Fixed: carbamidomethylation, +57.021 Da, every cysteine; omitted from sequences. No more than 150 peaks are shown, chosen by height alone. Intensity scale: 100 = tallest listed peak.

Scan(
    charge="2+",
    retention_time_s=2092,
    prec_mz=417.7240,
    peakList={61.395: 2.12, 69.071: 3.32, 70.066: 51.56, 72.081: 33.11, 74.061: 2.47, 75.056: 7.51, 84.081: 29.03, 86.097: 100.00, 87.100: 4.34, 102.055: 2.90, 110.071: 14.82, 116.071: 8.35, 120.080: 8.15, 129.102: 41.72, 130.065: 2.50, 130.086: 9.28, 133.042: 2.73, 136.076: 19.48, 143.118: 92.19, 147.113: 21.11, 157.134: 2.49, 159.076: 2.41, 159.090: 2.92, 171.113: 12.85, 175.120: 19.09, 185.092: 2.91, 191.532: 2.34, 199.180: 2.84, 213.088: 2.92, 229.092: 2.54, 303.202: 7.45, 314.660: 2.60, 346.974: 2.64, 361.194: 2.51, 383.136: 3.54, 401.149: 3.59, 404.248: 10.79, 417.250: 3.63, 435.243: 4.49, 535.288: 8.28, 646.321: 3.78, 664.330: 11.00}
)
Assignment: GIEMTGVK - 99%
Modified residues: none; Calculated mass: 833.4317 Da; Intensity explained: 68%; Bonds covered: 5 of 7; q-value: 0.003; Protein: Dihydrolipoyl dehydrogenase (DPMN_117738, A0A9D4GJK4); Position in protein: 108-115; Precursor neutral mass: 833.433 Da
Explained peaks:
mz,ion
72.081,imm(V)
74.061,imm(T)
84.081,imm(K-17)
86.097,imm(L/I)
87.100,imm(L/I)+i
102.055,imm(E)
129.102,y1-18
130.086,y1-17
143.118,a2
147.113,y1
159.076,internal-TG
171.113,b2
303.202,y3
404.248,y4
535.288,y5
646.321,y6-18
664.330,y6

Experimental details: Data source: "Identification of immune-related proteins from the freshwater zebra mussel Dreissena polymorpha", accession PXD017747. Sample from Dreissena polymorpha. The protease used was trypsin. MS instrument: Q Exactive HF.